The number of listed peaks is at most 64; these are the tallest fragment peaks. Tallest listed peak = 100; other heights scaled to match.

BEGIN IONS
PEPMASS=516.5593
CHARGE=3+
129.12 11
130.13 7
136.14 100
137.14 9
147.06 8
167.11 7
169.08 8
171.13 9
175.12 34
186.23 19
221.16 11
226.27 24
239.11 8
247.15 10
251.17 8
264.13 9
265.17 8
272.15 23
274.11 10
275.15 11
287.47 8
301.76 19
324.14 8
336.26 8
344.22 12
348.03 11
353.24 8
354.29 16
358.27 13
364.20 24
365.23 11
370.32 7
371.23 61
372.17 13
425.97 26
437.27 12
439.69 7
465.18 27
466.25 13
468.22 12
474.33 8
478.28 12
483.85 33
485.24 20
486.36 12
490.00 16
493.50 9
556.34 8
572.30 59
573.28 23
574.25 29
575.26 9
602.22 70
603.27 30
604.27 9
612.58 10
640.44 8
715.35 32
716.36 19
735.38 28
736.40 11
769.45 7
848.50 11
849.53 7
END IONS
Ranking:
1. S(ph)EEHHLYSNPVR	confident
Formula: C63H95N20O24P
Calculated mass: 1546.6566 Da
Precursor mass error: -0.3 ppm
Explained intensity: 61%
Protein's organism: Mus musculus
Explained peaks: 136.14 [immonium Y], 175.12 [y(1)], 186.23 [y(3)^2], 239.11 [b(6)-98^3], 274.11 [y(2)], 301.76 [b(5)-98^2], 353.24 [y(3)-18], 358.27 [b(6)-98^2], 371.23 [y(3)], 372.17 [y(3)+i], 439.69 [b(7)-98^2], 465.18 [b(4)-98], 468.22 [y(4)-17], 483.85 [p-98^3], 485.24 [y(4)], 493.50 [y(8)^2], 572.30 [y(5)], 573.28 [y(5)+i], 602.22 [b(5)-98], 603.27 [b(5)-98+i], 715.35 [b(6)-98], 716.36 [b(6)-98+i], 735.38 [y(6)], 736.40 [y(6)+i], 848.50 [y(7)], 849.53 [y(7)+i]

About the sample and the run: The sample was obtained from Mus musculus. Data were collected on Orbitrap Fusion Lumos. Low-resolution MS/MS; allow 0.5 m/z on fragment masses.